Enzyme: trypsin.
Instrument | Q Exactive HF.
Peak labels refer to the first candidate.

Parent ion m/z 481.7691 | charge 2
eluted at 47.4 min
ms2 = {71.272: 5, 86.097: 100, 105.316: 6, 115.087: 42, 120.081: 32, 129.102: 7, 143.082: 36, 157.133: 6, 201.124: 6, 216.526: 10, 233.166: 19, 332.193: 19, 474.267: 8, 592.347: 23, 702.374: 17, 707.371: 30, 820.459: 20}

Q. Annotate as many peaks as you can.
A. 332.193 y(3)+ +QGK; 592.347 y(5)+ +FL; 707.371 y(6)+ +D; 820.459 y(7)+ +L; 143.082 b(2)+ +AA; 129.102 y(1)-H2O+; 115.087 a(2)+; 86.097 imm. L/I; 120.081 imm. F

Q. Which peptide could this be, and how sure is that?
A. AALDFLQGK
Probability: 99%

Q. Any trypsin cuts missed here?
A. It has none.

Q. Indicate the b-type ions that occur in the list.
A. b2.